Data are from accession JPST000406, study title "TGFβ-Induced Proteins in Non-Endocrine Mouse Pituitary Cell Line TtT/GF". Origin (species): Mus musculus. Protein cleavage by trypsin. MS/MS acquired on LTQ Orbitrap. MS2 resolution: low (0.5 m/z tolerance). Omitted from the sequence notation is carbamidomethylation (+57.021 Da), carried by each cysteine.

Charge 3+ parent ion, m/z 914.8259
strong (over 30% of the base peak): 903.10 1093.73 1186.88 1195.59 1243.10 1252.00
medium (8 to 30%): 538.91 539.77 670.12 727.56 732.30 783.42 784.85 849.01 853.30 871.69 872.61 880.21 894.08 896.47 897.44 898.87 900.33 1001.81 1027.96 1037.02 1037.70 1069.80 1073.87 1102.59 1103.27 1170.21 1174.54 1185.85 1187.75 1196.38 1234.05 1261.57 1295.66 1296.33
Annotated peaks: 538.91 is y4+; 670.12 is y5+ or b5+; 732.30 is b14-H2O++; 783.42 is b6+; 784.85 is b15++; 880.21 is b8-NH3+ or y15++; 1027.96 is b19-H2O++ or y19-H2O++; 1037.02 is y19++ or b19++; 1093.73 is b20-H2O++ or b20-NH3++; 1102.59 is b20++; 1174.54 is y9+; 1186.88 is b21-H2O++ or b21-NH3++; 1195.59 is b21++; 1243.10 is b22-H2O++; 1252.00 is b22++; 1261.57 is y10+; 1295.66 is b23++ or y23-H2O++
Sequences that fit: {"K(+6)YSVWIGGSILASLSTFQQMWISK(+6)": 0.99}
Mods: a heavy SILAC label on K1 and a heavy SILAC label on K24
Chemical formula: C116[13C]12H196N30O34S
Matched intensity: 54%
Backbone bonds with an ion: 6 of 23
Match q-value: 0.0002
Residues whose order the peaks leave open: K1-I6, G7-L14, T16-M20, S23-K24